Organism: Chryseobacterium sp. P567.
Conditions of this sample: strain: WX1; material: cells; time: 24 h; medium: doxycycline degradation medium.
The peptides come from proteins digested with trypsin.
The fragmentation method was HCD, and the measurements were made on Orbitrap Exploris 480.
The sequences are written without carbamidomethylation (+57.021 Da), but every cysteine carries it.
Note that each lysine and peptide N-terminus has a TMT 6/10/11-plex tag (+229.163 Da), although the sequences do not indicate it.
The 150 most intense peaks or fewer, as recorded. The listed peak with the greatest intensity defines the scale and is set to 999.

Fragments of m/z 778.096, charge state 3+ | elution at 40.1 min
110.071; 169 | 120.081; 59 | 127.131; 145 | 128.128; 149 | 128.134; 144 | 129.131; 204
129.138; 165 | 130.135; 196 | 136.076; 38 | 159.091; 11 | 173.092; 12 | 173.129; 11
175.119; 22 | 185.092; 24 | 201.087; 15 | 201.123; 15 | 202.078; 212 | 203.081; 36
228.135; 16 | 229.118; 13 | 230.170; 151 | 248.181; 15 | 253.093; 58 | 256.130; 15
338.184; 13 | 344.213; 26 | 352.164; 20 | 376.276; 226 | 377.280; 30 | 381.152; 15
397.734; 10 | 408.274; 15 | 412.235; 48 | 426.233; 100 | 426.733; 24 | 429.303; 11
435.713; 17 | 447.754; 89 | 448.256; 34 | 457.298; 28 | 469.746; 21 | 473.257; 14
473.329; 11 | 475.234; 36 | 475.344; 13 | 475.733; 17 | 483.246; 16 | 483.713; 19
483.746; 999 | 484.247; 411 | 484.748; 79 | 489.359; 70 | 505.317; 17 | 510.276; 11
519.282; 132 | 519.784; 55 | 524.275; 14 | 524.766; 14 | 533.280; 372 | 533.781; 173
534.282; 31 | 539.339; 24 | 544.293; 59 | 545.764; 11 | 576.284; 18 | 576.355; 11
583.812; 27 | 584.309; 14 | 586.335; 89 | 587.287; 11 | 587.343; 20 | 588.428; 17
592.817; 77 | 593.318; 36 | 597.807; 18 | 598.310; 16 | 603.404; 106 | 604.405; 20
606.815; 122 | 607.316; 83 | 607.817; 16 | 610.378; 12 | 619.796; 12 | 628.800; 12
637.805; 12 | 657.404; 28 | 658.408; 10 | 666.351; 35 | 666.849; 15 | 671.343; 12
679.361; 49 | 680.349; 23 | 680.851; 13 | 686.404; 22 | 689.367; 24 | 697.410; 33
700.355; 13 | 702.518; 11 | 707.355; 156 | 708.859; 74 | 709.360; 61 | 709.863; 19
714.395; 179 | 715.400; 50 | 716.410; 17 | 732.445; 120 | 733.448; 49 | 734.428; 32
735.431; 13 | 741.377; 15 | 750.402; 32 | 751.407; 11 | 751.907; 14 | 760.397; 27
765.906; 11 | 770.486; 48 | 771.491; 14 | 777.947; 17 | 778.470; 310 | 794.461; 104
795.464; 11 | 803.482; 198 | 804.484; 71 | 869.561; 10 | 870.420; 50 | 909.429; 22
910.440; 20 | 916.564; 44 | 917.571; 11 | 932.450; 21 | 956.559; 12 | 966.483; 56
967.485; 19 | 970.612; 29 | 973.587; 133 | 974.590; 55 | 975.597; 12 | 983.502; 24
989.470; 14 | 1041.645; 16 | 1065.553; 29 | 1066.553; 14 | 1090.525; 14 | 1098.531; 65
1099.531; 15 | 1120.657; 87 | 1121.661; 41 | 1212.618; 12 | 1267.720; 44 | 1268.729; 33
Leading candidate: NIEQHDVFFGIAENLK - 99%
Chemical formula: C101[13C]8H168N24[15N]2O30
Calculated monoisotopic mass: 2331.2629 Da
Bond coverage: 15 of 15
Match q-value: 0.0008
Protein match: DUF1543 domain-containing protein (AOB46_03185, A0A0N0IYL0)
Location: 16-31
Measured neutral mass: 2331.266 Da
Peak annotations: 483.746 b6^2 | 484.247 b6^2 M+1 | 533.280 b7^2 | 376.276 y1 | 129.131 reporter ion | 803.482 y5 | 130.135 reporter ion | 714.395 b4 | 533.781 b7^2 M+1 | 110.071 immonium H | 129.138 reporter ion | 230.170 intact tag | 128.128 reporter ion | 127.131 reporter ion | 128.134 reporter ion | 973.587 y7 | 606.815 b8^2 | 732.445 y4 | 603.404 y3 | 426.233 b5^2 | 586.335 b3 | 1120.657 y8 | 607.316 b8^2 M+1 | 484.748 b6^2 M+2 | 708.859 b10^2 | 804.484 y5 M+1 | 489.359 y2 | 709.360 b10^2 M+1 | 120.081 immonium F | 253.093 internal HD | 966.483 b6 | 974.590 y7 M+1 | 715.400 b4 M+1 | 733.448 y4 M+1 | 1267.720 y9 | 916.564 y6 | 1121.661 y8 M+1 | 475.234 b6-17^2 | 1268.729 y9 M+1 | 534.282 b7^2 M+2 | 377.280 y1 M+1 | 1065.553 b7 | 457.298 b2 | 344.213 b1 | 426.733 b5^2 M+1 | 680.349 b9^2 | 686.404 a4 | 604.405 y3 M+1 | 587.343 b3 M+1 | 352.164 internal HDV | 709.863 b10^2 M+2 | 967.485 b6 M+1 | 597.807 b8-18^2 | 475.733 b6-17^2 M+1 | 716.410 b4 M+2 | 607.817 b8^2 M+2 | 228.135 internal NL | 598.310 b8-18^2 M+1 | 201.087 internal AE | 381.152 internal QHD | 524.766 b7-17^2 | 1066.553 b7 M+1 | 524.275 b7-18^2 | 680.851 b9^2 M+1 | 173.092 internal AE-28 | 671.343 b9-18^2 | 975.597 y7 M+2 | 1212.618 b8 | 956.559 y7-17 | 917.571 y6 M+1 | 429.303 a2
Probably co-isolated: FYSNEIDISELPSAYK, 3+, precursor 778.75. Ions: 539.339 y2 | 610.378 y3 | 697.410 y4 | 741.377 b4 | 794.461 y5 | 870.420 b5 | 983.502 b6 | 1098.531 b7